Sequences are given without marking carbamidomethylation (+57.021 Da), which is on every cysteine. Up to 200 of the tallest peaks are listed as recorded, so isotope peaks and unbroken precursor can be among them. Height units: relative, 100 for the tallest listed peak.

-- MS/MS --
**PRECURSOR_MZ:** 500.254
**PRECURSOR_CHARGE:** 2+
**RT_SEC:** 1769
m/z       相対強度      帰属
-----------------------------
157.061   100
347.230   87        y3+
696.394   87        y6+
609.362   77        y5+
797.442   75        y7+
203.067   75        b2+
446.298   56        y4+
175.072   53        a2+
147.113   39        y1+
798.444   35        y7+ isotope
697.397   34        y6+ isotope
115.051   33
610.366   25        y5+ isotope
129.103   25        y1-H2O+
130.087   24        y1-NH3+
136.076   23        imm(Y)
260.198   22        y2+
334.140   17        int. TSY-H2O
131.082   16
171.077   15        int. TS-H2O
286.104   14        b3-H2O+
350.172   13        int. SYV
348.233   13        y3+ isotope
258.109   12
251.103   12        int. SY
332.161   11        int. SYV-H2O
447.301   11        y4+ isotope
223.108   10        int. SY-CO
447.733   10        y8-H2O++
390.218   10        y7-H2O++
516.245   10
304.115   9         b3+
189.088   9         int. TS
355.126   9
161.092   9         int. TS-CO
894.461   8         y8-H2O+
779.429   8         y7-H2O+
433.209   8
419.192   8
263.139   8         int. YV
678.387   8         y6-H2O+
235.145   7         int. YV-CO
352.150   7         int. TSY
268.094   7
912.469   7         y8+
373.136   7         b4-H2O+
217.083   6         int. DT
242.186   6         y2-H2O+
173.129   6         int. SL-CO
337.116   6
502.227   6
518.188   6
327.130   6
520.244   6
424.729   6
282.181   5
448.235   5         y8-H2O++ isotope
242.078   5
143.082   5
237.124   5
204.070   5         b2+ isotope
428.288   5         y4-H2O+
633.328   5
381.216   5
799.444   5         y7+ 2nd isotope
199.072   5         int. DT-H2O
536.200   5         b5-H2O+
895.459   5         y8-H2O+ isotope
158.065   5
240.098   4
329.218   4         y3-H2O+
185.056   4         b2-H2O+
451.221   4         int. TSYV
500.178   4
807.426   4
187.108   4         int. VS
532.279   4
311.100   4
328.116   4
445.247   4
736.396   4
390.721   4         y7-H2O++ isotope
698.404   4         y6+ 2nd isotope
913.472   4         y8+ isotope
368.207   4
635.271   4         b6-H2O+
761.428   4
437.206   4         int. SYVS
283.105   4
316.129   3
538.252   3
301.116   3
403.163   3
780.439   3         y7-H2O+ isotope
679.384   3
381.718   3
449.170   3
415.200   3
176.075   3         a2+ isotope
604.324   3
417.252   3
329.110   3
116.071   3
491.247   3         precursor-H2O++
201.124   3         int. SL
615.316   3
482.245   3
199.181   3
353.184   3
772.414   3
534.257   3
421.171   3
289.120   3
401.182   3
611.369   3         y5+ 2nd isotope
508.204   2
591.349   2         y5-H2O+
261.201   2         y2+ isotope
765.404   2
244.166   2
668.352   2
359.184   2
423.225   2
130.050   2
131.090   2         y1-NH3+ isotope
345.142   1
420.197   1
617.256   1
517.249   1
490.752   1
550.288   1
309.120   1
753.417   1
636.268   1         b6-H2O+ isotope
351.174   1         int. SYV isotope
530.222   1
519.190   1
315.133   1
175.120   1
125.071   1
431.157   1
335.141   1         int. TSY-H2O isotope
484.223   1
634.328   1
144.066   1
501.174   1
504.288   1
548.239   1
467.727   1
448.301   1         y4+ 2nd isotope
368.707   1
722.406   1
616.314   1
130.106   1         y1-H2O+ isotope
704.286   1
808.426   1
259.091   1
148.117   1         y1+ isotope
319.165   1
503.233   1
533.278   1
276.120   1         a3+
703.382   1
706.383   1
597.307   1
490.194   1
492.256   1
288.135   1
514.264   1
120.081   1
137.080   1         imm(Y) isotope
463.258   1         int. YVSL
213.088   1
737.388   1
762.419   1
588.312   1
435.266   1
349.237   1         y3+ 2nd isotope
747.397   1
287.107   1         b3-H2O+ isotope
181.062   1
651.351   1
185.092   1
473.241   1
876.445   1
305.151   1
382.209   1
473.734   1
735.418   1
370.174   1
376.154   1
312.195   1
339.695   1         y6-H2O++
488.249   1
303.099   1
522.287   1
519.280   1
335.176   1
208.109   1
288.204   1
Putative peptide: SDTSYVSLK 0.99
Modified residues: none | Theoretical neutral mass: 998.4920 Da | Bond coverage: 8 of 8 | Observed mass: 998.493 Da

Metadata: The sample is from Homo sapiens. How were the ions fragmented? By HCD.